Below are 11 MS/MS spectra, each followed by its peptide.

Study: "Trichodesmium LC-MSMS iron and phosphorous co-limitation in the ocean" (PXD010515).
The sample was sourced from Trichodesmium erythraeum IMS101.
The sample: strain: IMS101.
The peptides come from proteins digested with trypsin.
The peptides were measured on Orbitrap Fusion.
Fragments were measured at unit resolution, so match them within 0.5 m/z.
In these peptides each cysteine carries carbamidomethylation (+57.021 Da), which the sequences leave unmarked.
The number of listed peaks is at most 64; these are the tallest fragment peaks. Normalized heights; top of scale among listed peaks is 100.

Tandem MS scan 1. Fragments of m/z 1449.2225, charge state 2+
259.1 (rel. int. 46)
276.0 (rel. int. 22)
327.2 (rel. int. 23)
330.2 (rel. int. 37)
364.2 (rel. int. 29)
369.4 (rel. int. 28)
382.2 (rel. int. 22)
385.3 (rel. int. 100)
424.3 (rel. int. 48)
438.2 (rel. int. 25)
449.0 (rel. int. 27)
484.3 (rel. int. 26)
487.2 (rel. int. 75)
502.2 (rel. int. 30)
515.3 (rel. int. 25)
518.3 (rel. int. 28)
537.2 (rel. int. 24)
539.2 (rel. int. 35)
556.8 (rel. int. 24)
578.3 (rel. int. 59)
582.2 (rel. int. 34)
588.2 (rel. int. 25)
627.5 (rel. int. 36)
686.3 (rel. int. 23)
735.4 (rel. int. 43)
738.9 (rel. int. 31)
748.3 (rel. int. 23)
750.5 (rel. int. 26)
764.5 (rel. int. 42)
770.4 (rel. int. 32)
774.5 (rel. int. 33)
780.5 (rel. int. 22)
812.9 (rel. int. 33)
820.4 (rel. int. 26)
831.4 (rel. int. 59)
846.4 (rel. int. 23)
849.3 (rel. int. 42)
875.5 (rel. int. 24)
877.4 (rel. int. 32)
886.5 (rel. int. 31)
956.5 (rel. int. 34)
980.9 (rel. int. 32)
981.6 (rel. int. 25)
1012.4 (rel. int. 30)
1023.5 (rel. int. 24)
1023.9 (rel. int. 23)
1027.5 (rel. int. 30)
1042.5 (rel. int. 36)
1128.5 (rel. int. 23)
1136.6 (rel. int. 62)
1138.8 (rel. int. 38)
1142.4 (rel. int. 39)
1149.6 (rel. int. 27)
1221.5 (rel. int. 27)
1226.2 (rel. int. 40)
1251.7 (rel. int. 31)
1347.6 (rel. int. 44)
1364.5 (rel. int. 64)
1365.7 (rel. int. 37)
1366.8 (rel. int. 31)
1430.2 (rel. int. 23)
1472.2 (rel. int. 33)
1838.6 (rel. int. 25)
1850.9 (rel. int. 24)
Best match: SLEEFKDVTENQINNFQSFLEPLR 90%
Modified residues: none
Theoretical neutral mass: 2896.4243 Da
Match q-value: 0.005
From protein: Glutathione S-transferase-like (Tery_4017, Q10XI9)
Position in protein: 144-167
Labelled peaks:
385.3  y_3
1364.5  y_11
1136.6  y_9
831.4  b_7-H2O
578.3  a_5
849.3  b_7
1365.7  y_11 13C
330.2  b_3
627.5  y_5
774.5  y_6
588.2  b_5-H2O

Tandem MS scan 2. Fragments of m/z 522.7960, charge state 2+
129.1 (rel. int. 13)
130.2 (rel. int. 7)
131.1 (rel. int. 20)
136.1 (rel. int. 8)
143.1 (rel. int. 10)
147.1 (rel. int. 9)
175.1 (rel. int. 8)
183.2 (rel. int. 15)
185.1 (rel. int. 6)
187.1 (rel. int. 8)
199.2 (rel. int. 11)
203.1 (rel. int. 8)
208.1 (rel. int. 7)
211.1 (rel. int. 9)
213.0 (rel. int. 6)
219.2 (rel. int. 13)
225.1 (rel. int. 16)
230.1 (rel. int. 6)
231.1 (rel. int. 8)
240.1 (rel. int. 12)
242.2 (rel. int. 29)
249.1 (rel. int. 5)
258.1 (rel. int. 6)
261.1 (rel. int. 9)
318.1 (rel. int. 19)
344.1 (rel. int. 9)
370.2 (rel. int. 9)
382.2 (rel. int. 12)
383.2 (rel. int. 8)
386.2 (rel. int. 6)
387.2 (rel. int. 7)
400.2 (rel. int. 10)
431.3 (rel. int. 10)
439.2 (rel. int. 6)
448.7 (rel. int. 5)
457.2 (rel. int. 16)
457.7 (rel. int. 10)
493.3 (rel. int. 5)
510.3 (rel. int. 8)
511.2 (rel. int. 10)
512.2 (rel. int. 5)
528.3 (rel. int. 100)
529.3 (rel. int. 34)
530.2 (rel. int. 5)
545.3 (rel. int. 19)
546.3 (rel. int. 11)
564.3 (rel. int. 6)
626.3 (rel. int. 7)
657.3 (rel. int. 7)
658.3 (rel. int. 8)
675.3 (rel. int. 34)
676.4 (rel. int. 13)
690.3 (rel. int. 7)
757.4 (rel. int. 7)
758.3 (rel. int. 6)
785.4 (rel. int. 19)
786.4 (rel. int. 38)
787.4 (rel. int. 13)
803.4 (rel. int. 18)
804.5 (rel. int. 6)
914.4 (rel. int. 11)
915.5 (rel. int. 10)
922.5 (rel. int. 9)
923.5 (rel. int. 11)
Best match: IQQFPLGNK 99%
Modified residues: none
Theoretical neutral mass: 1043.5764 Da
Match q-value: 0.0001
From protein: TPR repeat (Tery_2481, Q111Y5)
Position in protein: 162-170
Labelled peaks:
528.3  y_5
786.4  y_7-NH3
675.3  y_6
529.3  y_5 13C
242.2  b_2
785.4  y_7-H2O
318.1  y_3
803.4  y_7
225.1  b_2-NH3
676.4  y_6 13C
787.4  y_7-NH3 13C
129.1  y_1-H2O
914.4  y_8-NH3
511.2  y_5-NH3
431.3  y_4
370.2  b_3
147.1  y_1
261.1  y_2
510.3  y_5-H2O
658.3  y_6-NH3
804.5  y_7 13C

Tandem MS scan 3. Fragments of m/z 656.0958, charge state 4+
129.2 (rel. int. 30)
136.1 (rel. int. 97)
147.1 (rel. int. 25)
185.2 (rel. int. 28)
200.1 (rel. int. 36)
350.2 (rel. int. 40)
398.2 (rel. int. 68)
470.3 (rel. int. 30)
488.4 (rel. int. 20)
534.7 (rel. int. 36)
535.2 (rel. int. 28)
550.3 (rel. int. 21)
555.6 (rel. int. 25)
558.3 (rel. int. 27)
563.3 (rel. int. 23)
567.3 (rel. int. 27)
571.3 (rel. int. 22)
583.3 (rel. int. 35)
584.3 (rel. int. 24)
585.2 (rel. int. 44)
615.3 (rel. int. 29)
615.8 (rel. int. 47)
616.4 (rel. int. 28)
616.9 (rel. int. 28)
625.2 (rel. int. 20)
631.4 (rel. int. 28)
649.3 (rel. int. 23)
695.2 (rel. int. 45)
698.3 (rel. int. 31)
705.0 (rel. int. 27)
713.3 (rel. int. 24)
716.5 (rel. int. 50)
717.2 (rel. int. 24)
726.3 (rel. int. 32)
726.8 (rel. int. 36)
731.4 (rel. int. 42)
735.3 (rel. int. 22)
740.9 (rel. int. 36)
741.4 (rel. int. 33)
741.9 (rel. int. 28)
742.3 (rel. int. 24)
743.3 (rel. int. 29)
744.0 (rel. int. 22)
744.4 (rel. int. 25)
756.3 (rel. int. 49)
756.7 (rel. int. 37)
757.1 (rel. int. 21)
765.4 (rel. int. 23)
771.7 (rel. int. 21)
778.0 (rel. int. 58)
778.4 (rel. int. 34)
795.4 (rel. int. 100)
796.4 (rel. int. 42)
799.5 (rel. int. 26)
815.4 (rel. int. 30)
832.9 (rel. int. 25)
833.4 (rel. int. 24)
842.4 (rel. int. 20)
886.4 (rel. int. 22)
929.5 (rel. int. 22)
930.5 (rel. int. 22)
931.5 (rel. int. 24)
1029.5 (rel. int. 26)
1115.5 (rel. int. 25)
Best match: IVHGGVTSSLKPLGDSDYPDIHSVK 90%
Modified residues: none
Theoretical neutral mass: 2620.3497 Da
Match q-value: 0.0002
From protein: Methylglyoxal synthase (mgsA, Q10YJ6)
Position in protein: 297-321
Labelled peaks:
795.4  y_7
136.1  imm. Y
398.2  y_7^2
731.4  b_15^2
796.4  y_7 13C
350.2  b_3
583.3  y_5
698.3  y_6
470.3  y_4
185.2  a_2
832.9  b_17^2
555.6  b_17^3
147.1  y_1
563.3  b_6

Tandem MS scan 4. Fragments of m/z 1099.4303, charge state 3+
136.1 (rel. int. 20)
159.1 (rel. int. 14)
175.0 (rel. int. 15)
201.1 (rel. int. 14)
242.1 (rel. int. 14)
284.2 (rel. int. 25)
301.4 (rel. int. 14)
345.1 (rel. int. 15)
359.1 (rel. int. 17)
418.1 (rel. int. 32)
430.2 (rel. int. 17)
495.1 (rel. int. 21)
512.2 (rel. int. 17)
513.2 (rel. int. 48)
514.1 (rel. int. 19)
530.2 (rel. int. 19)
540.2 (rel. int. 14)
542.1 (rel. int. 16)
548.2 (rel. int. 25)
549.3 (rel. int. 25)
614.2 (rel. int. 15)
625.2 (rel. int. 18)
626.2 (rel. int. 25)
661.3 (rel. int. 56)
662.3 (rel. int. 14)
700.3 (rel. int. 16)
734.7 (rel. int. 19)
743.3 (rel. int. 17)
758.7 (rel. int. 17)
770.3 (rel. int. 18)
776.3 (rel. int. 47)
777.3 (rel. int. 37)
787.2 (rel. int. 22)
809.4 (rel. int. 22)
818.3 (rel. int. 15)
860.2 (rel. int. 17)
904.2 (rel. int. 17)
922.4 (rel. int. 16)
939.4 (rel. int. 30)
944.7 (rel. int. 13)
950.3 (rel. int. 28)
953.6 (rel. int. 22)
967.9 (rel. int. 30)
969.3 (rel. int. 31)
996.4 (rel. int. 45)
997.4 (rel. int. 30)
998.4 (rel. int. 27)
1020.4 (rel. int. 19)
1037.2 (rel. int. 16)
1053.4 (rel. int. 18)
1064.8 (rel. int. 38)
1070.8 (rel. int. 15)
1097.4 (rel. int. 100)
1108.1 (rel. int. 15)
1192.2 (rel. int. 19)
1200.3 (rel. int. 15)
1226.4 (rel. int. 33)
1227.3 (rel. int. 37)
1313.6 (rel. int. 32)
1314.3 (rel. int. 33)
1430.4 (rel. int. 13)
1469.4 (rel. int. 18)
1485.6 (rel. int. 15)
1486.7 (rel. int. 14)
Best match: VEPADNDYYEEEGNWGDSETGYDNEQDR 90%
Modified residues: none
Theoretical neutral mass: 3295.2610 Da
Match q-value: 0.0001
From protein: PRC-barrel (Tery_1550, Q115J4)
Position in protein: 286-313
Labelled peaks:
1097.4  y_9
661.3  y_5
776.3  y_6
996.4  y_8
1226.4  y_10
1313.6  y_11
418.1  y_3
997.4  y_8 13C
939.4  y_7
549.3  y_9^2
626.2  b_6
136.1  imm. Y
530.2  y_4-NH3
904.2  b_8
512.2  b_5
743.3  y_13^2
175.0  y_1
1485.6  y_13
662.3  y_5 13C
159.1  imm. W
201.1  a_2
1486.7  y_13 13C

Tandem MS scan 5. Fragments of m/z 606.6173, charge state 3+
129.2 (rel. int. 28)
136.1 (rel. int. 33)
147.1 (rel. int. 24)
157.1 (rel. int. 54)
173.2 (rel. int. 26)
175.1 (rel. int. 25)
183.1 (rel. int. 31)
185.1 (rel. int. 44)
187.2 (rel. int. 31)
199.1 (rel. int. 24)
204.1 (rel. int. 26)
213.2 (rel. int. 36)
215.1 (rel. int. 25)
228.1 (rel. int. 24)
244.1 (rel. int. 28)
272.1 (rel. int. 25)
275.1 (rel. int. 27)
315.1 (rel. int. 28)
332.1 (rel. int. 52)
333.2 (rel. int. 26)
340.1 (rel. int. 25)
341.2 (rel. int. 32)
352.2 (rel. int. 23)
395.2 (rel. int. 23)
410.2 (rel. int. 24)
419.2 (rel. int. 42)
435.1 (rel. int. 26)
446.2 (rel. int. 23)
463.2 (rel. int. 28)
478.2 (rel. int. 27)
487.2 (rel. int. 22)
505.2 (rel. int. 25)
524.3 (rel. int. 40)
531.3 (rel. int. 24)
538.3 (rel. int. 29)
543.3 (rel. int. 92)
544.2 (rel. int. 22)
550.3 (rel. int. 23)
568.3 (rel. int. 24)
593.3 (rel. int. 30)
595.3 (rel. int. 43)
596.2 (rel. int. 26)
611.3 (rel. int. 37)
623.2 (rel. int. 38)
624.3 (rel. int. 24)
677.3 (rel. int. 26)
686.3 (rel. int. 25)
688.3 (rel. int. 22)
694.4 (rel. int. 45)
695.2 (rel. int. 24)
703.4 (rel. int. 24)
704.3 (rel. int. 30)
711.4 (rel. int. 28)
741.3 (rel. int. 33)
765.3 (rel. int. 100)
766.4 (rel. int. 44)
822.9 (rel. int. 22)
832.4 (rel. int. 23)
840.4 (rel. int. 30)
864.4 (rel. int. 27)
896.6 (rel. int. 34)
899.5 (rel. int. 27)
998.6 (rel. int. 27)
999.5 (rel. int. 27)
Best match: SPPSLEVEFECPNQGK 99%
Modified residues: only the fixed ones
Theoretical neutral mass: 1816.8302 Da
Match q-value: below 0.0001
From protein: Uncharacterized protein (Tery_5011, Q10V01)
Position in protein: 252-267
Labelled peaks:
543.3  y_5
157.1  a_2
332.1  y_3
185.1  b_2
611.3  b_6
593.3  b_6-H2O
315.1  y_3-NH3
204.1  y_2
686.3  y_6-NH3
272.1  y_5^2
147.1  y_1
703.4  y_6
832.4  y_7
352.2  y_6^2 or b_4-NH3
446.2  y_4
544.2  y_5 13C

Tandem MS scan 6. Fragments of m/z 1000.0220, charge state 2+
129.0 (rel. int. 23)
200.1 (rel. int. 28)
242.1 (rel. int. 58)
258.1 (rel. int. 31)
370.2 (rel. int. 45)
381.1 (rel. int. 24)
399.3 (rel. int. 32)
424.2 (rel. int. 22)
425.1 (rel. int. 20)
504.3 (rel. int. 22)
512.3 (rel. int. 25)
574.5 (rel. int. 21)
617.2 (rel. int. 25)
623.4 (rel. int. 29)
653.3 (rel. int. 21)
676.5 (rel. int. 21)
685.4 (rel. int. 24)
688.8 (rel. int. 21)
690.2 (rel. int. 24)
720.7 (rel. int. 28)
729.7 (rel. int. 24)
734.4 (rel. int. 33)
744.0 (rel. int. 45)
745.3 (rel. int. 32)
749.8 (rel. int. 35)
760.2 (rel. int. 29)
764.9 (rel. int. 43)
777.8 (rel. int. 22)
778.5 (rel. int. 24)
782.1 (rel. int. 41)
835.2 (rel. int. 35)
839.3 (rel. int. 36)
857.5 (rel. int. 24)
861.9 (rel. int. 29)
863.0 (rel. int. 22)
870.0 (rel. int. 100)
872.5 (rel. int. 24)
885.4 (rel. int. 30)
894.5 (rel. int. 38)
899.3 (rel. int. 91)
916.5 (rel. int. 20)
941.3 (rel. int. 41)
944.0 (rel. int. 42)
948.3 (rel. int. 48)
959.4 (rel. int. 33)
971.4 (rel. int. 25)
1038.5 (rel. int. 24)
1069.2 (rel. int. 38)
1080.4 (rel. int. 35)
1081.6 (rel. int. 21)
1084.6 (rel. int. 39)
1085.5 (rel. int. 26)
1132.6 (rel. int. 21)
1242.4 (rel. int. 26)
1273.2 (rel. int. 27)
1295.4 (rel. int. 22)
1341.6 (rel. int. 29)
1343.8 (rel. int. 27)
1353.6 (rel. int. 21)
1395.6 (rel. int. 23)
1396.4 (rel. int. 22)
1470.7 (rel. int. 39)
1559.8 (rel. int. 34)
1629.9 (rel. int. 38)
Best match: IQQAAQQVEEEKLDIEK 90%
Modified residues: none
Theoretical neutral mass: 1998.0269 Da
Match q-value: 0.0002
From protein: Beta-ketoacyl synthase (Tery_3819, Q10Y11)
Position in protein: 1037-1053
Labelled peaks:
242.1  b_2
370.2  b_3
1629.9  y_14
745.3  y_6
623.4  b_6-NH3
1341.6  y_11-H2O
617.2  y_5
512.3  b_5
857.5  y_7-NH3
129.0  y_1-H2O
504.3  y_4
424.2  b_4-NH3
1132.6  y_9

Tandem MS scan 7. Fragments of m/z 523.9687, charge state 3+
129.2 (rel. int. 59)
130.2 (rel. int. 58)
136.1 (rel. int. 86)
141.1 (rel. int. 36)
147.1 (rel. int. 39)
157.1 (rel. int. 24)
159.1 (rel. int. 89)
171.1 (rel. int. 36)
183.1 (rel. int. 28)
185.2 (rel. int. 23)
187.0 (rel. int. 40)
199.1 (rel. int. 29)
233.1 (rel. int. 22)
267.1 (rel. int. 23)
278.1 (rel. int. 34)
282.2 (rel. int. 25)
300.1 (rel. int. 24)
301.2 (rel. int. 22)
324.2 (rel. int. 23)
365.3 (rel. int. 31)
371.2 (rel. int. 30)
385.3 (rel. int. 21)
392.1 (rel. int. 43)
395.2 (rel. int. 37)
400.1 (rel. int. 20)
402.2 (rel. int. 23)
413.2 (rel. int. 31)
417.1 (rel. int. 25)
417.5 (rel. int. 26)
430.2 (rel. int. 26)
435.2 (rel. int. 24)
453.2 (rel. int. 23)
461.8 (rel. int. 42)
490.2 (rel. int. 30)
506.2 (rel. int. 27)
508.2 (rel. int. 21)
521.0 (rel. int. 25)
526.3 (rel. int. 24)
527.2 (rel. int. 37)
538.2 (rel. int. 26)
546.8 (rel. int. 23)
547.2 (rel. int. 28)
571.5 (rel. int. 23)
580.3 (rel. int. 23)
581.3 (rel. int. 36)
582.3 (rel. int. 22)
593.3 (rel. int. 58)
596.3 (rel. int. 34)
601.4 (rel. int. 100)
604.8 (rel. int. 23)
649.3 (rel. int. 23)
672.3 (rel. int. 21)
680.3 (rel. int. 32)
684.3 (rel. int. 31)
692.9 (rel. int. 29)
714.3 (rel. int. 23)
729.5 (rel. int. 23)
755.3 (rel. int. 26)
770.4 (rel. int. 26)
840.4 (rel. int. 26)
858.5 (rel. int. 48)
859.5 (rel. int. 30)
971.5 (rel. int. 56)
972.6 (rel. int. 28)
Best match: ADPTTLIEKPLIMK 99%
Modified residues: none
Theoretical neutral mass: 1568.8848 Da
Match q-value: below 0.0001
From protein: Amino acid permease-associated region (Tery_1903, Q114B6)
Position in protein: 265-278
Labelled peaks:
601.4  y_5
159.1  a_2
593.3  y_10^2
971.5  y_8
858.5  y_7
187.0  b_2
147.1  y_1
581.3  b_6-H2O or b_11-H2O^2
278.1  y_2
365.3  y_6^2
859.5  y_7 13C
692.9  y_12^2
972.6  y_8 13C
729.5  y_6
385.3  b_4

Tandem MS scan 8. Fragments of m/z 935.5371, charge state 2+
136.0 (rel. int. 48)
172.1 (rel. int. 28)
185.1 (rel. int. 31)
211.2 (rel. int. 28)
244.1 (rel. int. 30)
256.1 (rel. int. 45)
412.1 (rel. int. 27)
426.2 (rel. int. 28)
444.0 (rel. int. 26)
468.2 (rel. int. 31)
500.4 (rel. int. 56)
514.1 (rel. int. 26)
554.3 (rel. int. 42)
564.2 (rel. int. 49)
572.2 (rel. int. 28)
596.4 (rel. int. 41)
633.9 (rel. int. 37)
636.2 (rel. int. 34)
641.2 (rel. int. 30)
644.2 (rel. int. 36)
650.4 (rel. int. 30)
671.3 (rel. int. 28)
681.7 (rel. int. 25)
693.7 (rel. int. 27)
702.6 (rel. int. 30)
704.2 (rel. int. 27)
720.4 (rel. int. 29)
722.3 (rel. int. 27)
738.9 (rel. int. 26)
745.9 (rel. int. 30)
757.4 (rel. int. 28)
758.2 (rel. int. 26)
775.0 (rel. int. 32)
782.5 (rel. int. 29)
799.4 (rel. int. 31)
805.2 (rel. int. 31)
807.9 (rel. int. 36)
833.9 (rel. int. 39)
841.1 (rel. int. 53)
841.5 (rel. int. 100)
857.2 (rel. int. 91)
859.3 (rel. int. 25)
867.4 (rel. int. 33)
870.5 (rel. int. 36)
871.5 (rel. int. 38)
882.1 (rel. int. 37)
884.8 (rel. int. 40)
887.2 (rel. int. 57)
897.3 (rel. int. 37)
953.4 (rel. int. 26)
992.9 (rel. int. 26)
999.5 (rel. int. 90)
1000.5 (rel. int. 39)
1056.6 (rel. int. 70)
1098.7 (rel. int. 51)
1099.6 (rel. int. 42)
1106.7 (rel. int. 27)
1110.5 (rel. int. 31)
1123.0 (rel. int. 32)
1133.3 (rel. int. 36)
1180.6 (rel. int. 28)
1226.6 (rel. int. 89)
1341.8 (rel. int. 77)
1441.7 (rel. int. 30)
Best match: GVVSSVDKVELQELVIR 99%
Modified residues: none
Theoretical neutral mass: 1869.0571 Da
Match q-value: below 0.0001
From protein: Ribonuclease J (rnj, Q118P1)
Position in protein: 493-509
Labelled peaks:
999.5  y_8
1226.6  y_10
1341.8  y_11
500.4  y_4
1098.7  y_9
256.1  b_3
1099.6  y_9 13C
871.5  b_9
807.9  y_14^2
644.2  b_7
870.5  y_7
757.4  y_6
671.3  y_11^2
412.1  b_5-H2O

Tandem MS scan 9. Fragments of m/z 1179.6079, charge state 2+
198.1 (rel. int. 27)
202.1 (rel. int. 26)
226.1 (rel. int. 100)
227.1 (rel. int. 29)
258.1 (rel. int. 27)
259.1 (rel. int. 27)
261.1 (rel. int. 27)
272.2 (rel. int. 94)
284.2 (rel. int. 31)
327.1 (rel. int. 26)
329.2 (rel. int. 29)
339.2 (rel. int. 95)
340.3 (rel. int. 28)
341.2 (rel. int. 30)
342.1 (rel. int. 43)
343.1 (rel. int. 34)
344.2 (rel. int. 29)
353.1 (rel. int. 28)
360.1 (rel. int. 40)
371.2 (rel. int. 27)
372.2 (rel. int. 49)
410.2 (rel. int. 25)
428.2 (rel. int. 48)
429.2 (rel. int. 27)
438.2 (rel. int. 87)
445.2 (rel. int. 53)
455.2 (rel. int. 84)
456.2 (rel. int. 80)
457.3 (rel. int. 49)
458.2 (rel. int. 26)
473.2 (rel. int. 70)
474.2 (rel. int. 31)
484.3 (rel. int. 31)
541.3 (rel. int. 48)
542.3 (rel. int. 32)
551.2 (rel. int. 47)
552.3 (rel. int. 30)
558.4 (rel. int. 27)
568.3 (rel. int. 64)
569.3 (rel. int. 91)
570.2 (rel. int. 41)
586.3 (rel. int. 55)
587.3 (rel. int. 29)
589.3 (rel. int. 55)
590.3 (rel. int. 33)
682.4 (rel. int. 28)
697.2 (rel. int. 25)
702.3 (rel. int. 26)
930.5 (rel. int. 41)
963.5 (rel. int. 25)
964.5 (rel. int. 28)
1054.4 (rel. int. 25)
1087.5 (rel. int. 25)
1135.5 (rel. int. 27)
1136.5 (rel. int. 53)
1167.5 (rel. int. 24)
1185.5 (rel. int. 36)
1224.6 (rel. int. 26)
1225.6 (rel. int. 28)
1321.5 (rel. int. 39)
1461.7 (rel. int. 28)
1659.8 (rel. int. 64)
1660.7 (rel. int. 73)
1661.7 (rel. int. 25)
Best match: TNSGLIIPQLWGDNFINQEAK 90%
Modified residues: none
Theoretical neutral mass: 2357.2016 Da
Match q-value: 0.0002
From protein: Uncharacterized protein (Tery_3143, Q10ZQ1)
Position in protein: 195-215
Labelled peaks:
569.3  b_6-NH3
455.2  b_5-H2O
1660.7  y_14 13C
473.2  b_5
1659.8  y_14
568.3  b_6-H2O or y_10^2
586.3  b_6
589.3  y_5
445.2  a_5
342.1  b_4-H2O
570.2  b_6-NH3 13C
360.1  b_4
1321.5  y_11
474.2  b_5 13C
329.2  y_3-H2O
682.4  b_7-NH3
558.4  a_6
198.1  b_2-H2O
1135.5  y_10
702.3  y_6
963.5  y_8

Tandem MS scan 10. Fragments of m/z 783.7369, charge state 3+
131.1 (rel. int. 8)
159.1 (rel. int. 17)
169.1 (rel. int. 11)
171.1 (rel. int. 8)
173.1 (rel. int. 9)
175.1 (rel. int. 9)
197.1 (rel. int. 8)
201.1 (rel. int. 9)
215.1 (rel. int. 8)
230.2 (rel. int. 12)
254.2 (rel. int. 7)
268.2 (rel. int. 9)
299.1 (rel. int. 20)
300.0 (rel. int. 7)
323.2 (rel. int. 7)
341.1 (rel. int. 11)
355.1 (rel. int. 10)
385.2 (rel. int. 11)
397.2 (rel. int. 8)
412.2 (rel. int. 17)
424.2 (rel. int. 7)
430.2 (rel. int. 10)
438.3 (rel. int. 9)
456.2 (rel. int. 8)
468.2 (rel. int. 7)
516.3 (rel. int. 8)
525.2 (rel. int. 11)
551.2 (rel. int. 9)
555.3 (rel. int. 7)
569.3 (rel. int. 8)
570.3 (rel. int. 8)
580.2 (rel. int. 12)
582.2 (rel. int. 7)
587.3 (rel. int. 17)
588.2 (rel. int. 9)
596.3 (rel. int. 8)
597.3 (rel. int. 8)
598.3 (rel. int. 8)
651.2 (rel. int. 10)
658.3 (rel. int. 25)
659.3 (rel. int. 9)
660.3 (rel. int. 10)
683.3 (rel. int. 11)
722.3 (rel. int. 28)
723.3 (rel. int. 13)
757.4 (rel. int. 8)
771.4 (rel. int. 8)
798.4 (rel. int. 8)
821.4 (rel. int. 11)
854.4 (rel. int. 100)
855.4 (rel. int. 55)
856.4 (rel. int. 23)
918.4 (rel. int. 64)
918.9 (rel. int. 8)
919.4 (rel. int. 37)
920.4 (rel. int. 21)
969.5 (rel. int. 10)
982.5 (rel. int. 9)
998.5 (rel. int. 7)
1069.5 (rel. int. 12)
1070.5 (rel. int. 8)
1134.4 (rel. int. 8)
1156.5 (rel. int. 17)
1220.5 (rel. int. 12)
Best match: SAASILTSLTALSSQPVAAEEM[+15.9949]R 90%
Modified residues: oxidation on M22
Theoretical neutral mass: 2348.1893 Da
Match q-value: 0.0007
From protein: Type III effector Hrp-dependent outers (Tery_1764, Q114Q0)
Position in protein: 234-256
Labelled peaks:
918.4  y_8
722.3  y_6
658.3  y_12-H2O^2
299.1  b_4-H2O
159.1  b_2
412.2  b_5-H2O
723.3  y_6 13C
580.2  y_4
230.2  b_3
1220.5  y_11
525.2  b_6-H2O
821.4  y_7
430.2  b_5
651.2  y_5
175.1  y_1
131.1  a_2
998.5  b_11-H2O

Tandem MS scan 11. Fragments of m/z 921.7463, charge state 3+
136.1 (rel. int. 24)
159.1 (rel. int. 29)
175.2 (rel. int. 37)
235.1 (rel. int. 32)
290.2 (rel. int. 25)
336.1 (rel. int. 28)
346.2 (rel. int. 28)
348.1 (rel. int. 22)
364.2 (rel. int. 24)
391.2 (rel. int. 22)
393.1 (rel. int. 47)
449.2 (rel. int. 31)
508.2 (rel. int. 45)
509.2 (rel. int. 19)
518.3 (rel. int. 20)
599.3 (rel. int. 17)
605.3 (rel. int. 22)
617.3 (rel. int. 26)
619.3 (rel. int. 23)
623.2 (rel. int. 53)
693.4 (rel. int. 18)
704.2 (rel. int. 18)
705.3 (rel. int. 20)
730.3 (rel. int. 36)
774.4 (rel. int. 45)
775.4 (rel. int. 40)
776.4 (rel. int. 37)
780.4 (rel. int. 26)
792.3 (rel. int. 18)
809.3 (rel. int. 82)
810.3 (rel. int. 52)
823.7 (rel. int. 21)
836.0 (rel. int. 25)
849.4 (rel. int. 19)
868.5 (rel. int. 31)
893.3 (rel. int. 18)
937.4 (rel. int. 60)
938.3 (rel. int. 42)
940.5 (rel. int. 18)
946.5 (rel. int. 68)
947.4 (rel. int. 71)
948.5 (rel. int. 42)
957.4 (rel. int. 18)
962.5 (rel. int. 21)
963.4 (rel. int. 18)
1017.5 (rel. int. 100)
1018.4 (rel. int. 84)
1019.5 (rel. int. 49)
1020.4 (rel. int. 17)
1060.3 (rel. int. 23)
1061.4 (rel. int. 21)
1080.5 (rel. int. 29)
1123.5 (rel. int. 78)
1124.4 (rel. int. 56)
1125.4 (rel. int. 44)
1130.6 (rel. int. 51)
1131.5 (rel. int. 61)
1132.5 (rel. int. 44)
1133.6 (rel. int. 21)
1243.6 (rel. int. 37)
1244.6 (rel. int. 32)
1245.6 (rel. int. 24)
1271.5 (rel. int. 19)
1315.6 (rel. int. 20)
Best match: IPEHGPVYSVNEGNFWQWDDSMR 90%
Modified residues: none
Theoretical neutral mass: 2762.2183 Da
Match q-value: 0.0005
From protein: Fructose-1,6-bisphosphatase class 1 (fbp, Q118F5)
Position in protein: 219-241
Labelled peaks:
1017.5  y_16^2
809.3  y_6
1123.5  y_8
937.4  y_7
1124.4  y_8 13C
623.2  y_5
810.3  y_6 13C
393.1  y_3
508.2  y_4
938.3  y_7 13C
175.2  y_1
730.3  b_7
159.1  imm. W
136.1  imm. Y
605.3  y_5-H2O
962.5  b_9-H2O
509.2  y_4 13C
792.3  y_6-NH3
893.3  b_8